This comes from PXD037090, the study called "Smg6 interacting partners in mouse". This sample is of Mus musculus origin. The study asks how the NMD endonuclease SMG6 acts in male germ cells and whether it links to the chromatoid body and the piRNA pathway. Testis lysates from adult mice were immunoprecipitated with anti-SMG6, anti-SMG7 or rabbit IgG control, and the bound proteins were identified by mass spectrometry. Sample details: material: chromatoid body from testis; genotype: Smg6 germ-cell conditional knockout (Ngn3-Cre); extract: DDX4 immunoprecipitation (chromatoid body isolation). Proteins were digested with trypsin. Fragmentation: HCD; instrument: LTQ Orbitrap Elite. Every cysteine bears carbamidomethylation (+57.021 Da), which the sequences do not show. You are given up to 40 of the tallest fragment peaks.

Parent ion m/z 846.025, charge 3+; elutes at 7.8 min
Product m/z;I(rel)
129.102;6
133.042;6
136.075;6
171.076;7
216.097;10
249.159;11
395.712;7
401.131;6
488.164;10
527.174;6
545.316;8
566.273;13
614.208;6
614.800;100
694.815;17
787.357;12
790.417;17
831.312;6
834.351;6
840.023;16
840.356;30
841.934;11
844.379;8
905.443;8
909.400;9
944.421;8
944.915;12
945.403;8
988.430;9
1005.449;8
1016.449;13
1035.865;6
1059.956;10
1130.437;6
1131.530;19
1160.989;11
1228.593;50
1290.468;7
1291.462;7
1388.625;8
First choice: QSSDSGSAENGQCPPEDSSAGANRK, probability 0.99
PTMs: only the fixed ones | Formula: C96H154N34O45S | Monoisotopic mass: 2535.0528 Da | Matched intensity: 82% | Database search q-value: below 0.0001 | Source protein: Zinc phosphodiesterase ELAC protein 2 (Elac2, Q80Y81) | Taxon: Mus musculus | Measured neutral mass: 2535.053 Da | Residues the ladder does not order: Q1-S2, S3-D4, G6-S7, A8-E9, G11-Q12, P15-E16, S18-A20, G21-K25
Peak annotations: 129.102 (y1-H2O), 133.042 (immonium C(cam)), 216.097 (b2), 395.712 (y8^2), 401.131 (b4-NH3), 488.164 (b5-NH3), 545.316 (y5), 566.273 (y11^2), 614.800 (y12^2), 694.815 (y13^2), 787.357 (y15^2), 790.417 (y8), 831.312 (b9-H2O), 840.023 (p-H2O^3), 840.356 (p-NH3^3), 844.379 (y16^2), 905.443 (y9), 944.421 (y18^2), 944.915 (y18^2 13C), 1016.449 (y20^2), 1059.956 (y21^2), 1130.437 (b12-H2O), 1131.530 (y11), 1160.989 (y23^2), 1228.593 (y12), 1290.468 (b13-H2O), 1291.462 (b13-H2O 13C), 1388.625 (y13)